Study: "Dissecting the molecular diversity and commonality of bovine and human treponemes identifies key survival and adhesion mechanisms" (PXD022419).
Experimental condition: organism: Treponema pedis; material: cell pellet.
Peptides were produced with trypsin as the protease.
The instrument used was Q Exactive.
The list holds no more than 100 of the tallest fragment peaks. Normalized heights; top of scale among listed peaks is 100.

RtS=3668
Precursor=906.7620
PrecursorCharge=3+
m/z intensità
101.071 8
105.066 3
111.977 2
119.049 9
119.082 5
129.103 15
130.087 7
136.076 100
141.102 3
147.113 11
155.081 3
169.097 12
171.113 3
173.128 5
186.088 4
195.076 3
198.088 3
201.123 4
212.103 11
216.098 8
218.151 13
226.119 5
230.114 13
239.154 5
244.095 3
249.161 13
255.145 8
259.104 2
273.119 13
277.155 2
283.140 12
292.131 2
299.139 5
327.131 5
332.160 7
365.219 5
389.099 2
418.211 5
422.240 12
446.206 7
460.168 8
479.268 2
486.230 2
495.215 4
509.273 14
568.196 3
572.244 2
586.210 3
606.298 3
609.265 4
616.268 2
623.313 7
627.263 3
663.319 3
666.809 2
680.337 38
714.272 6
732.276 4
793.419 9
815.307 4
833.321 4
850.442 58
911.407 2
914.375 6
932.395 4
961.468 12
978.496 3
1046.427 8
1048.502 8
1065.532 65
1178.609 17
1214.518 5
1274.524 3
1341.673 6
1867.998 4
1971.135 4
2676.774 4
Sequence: TQDDSGQTVGGPAYYISQGLGNSGFAK - 99%
Chemical formula: C117H176N32O43
Calculated mass: 2717.2569 Da
Precursor error: +2.7 ppm
Share of listed intensity explained: 87%
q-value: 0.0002
Order not fixed by the main ion series: T1-Q2, S5-Q7, P12-A13
Fragment ions: immonium Q = 101.071 | y1-H2O = 129.103 | y1-NH3 = 130.087 | immonium Y = 136.076 | internal-PA-CO = 141.102 | y1 = 147.113 | internal-GP = 155.081 | internal-PA = 169.097 | internal-GL = 171.113 | internal-GQ = 186.088 | internal-SQ-H2O = 198.088 | y2-NH3 = 201.123 | b2-H2O = 212.103 | internal-SQ = 216.098 | y2 = 218.151 | internal-GPA = 226.119 | b2 = 230.114 | internal-QD = 244.095 | internal-YI-CO = 249.161 | y5++ = 255.145 | internal-GNS = 259.104 | internal-SGQ = 273.119 | internal-YI = 277.155 | internal-GGPA = 283.140 | internal-SGF = 292.131 | b3-H2O = 327.131 | y7-NH3++ = 332.160 | y3 = 365.219 | y4 = 422.240 | b4 = 460.168 | y5 = 509.273 | b6-H2O = 586.210 | y6-NH3 = 606.298 | y6 = 623.313 | y7-NH3 = 663.319 | y7 = 680.337 | b7-H2O = 714.272 | b7 = 732.276 | y8 = 793.419 | b8-H2O = 815.307 | b8 = 833.321 | y9 = 850.442 | b9-H2O = 914.375 | b9 = 932.395 | y10-NH3 = 961.468 | y10 = 978.496 | b11 = 1046.427 | y11-NH3 = 1048.502 | y11 = 1065.532 | y12 = 1178.609 | b13 = 1214.518 | y13 = 1341.673